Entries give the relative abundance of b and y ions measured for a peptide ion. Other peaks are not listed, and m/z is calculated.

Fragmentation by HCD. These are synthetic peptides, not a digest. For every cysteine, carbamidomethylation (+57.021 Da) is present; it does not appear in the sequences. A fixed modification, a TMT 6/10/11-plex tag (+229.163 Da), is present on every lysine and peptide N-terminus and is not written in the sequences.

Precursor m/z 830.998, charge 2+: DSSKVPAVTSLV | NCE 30
(231.170,110) y2
(318.202,20) y3
(345.197,200) b1
(419.250,30) y4
(432.229,30) b2
(519.261,20) b3
(536.824,80) b6++
(572.342,809) b7++
(621.877,999) b8++
(658.903,20) y11++
(672.400,739) b9++
(686.408,100) y7
(715.916,939) b10++
(772.458,509) b11++
(876.519,70) b4
(975.588,150) b5
(1143.677,30) b7
(1242.746,40) b8
(1316.799,20) y11
(1343.793,10) b9

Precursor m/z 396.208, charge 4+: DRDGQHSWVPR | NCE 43
(136.589,20) y2++
(175.119,999) y1
(251.153,70) b2++
(272.172,919) y2
(303.828,20) y7+++
(308.666,300) b3++
(313.493,10) b6+++
(337.177,250) b4++
(342.504,30) b7+++
(345.197,190) b1
(371.240,420) y3
(401.206,539) b5++
(455.238,20) y7++
(469.736,130) b6++
(501.298,20) b2
(513.252,40) b7++
(557.319,170) y4
(644.352,90) y5
(673.347,80) b4
(801.405,70) b5

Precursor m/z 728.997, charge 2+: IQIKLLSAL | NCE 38
(132.102,20) y1
(203.139,30) y2
(290.171,10) y3
(343.254,410) b1
(471.331,679) b4++
(527.873,809) b5++
(584.415,999) b6++
(627.931,779) b7++
(663.450,320) b8++
(873.597,120) y6
(941.655,20) b4
(986.681,70) y7
(1054.739,20) b5
(1114.740,150) y8
(1167.823,20) b6

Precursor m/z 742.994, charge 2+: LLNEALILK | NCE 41
(343.254,999) b1
(376.276,749) y1
(456.338,420) b2
(489.360,679) y2
(570.381,330) b3
(602.444,390) y3
(699.424,599) b4
(715.528,220) y4
(770.461,799) b5
(786.565,230) y5
(883.545,699) b6
(915.608,90) y6
(996.629,330) b7
(1029.651,150) y7
(1109.713,100) b8
(1142.735,120) y8

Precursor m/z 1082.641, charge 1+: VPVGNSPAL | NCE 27
(300.192,60) y3
(329.239,370) b1
(387.224,30) y4
(426.291,30) b2
(525.360,170) b3
(558.288,20) y6
(582.381,60) b4
(657.357,10) y7
(696.424,160) b5
(754.409,999) y8
(783.456,370) b6
(951.546,80) b8

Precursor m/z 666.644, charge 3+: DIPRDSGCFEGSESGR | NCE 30
(175.119,450) y1
(232.140,60) y2
(319.172,659) y3
(345.197,659) b1
(356.221,210) b4++
(413.735,569) b5++
(448.215,40) y4
(457.251,100) b6++
(458.281,330) b2
(485.761,60) b7++
(535.247,120) y5
(565.777,170) b8++
(592.269,729) y6
(639.311,170) b9++
(703.832,589) b10++
(721.311,340) y7
(722.299,130) y13++
(732.343,230) b11++
(770.826,210) y14++
(775.859,200) b12++
(827.368,999) y15++
(840.380,719) b13++
(868.380,240) y8
(883.896,210) b14++
(912.407,310) b15++
(1028.410,60) y9
(1085.432,70) y10
(1172.464,180) y11
(1287.491,90) y12

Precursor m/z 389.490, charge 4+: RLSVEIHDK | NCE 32
(193.639,20) b1++
(293.697,30) b3++
(314.684,230) y3++
(343.232,50) b4++
(355.552,50) b7+++
(371.226,50) y4++
(376.276,320) y1
(393.894,60) b8+++
(407.753,999) b5++
(435.748,20) y5++
(464.295,350) b6++
(485.282,20) y6++
(491.303,529) y2
(528.798,20) y7++
(532.824,20) b7++
(590.338,30) b8++
(628.362,60) y3
(685.456,20) b4
(814.498,160) b5
(927.582,20) b6

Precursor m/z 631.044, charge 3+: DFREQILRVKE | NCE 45
(148.060,80) y1
(253.163,90) y2++
(324.687,50) b3++
(345.197,999) b1
(380.748,30) y4++
(389.208,40) b4++
(437.290,30) y5++
(453.238,100) b5++
(492.266,90) b2
(493.832,40) y6++
(505.318,260) y2
(509.780,50) b6++
(557.861,90) y7++
(566.322,60) b7++
(604.387,220) y3
(622.382,150) y8++
(644.372,40) b8++
(648.367,40) b3
(773.967,140) y10++
(777.409,60) b4
(1243.757,30) y8

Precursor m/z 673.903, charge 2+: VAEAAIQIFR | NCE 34
(175.119,714) y1
(329.239,999) b1
(400.276,285) b2
(529.318,285) b3
(600.355,143) b4
(671.393,714) b5
(784.477,285) b6
(818.488,143) y7
(912.535,285) b7
(1018.568,428) y9